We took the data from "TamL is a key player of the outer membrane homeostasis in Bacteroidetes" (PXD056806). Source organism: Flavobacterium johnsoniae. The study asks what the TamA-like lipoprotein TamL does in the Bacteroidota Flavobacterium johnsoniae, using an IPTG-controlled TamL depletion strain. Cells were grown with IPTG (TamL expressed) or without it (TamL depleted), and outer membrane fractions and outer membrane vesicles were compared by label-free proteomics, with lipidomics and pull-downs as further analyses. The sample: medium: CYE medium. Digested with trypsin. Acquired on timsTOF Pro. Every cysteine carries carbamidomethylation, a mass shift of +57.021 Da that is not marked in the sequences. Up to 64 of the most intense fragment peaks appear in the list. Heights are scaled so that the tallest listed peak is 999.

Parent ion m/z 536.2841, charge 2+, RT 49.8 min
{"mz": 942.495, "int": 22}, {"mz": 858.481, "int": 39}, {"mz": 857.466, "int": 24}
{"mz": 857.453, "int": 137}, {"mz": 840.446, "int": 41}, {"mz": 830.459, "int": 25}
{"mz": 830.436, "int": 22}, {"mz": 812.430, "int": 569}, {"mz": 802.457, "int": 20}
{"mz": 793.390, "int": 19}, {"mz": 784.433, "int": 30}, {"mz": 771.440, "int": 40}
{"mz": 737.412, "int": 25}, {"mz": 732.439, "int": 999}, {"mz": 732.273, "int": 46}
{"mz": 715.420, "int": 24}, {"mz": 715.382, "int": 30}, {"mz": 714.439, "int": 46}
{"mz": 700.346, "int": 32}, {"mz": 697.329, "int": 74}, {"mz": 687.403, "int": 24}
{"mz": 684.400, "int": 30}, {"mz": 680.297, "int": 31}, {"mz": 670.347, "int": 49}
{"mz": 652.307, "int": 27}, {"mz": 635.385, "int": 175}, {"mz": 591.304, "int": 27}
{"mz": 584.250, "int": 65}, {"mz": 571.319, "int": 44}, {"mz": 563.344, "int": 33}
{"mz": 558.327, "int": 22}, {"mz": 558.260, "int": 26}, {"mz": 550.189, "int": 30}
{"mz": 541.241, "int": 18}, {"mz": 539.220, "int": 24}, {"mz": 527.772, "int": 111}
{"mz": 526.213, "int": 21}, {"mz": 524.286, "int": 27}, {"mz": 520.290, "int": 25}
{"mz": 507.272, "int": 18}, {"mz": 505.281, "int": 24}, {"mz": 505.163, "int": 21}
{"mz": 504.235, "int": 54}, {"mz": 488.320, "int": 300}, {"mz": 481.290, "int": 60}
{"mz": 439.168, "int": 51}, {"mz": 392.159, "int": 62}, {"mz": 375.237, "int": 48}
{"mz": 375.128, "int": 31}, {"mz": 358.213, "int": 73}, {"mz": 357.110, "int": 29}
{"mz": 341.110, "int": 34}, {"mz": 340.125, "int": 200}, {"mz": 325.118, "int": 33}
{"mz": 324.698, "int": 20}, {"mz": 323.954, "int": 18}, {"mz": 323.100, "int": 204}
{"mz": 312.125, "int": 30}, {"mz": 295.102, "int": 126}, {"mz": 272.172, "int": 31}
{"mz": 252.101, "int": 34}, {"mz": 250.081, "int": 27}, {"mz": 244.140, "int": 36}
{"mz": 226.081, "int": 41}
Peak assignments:
375.237 y3+ +ISR
488.320 y4+ +L
635.385 y5+ +F
732.439 y6+ +P
226.081 b2+ +[-17.0265]-QN
340.125 b3+ +N
584.250 b5+ +PF
697.329 b6+ +L
244.140 y2-H2O+
358.213 y3-NH3+
714.439 y6-H2O+
715.420 y6-NH3+
323.100 b3-NH3+
680.297 b6-NH3+
793.390 b7-NH3+
312.125 a3+
527.772 precursor-NH3++
558.327 internal-PFLIS
Match: [-17.0265]-QNNPFLISR (confidence 99%)
Error: +2.6 ppm; Intensity explained: 53%; Source protein: Outer membrane receptor for ferrienterochelin and colicins (SAMN05444388_108106, A0A1M5RDD6); Residues: 690-698; Species: Flavobacterium johnsoniae; Residues the ladder does not order: Q1-N2, I7-R9